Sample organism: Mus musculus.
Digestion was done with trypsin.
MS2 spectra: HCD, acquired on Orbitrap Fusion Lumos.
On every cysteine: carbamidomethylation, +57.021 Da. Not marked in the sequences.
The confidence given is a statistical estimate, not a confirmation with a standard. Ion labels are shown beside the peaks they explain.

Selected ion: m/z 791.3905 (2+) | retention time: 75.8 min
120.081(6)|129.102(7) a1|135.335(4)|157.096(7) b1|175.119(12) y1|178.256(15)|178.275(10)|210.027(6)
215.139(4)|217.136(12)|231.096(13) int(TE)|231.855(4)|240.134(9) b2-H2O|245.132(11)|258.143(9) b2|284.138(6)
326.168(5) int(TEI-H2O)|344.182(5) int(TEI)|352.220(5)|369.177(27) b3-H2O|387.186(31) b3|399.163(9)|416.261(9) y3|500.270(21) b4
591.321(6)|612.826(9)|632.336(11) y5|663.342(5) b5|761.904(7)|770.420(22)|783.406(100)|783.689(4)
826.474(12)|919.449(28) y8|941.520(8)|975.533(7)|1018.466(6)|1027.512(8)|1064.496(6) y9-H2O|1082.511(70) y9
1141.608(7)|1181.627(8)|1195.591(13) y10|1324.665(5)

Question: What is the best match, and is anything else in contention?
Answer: (+43.01)-ITEIYEGTSEIQR [90%]

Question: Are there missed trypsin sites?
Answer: None.

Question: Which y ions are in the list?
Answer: y1, y3, y5, y8, y9 and y10.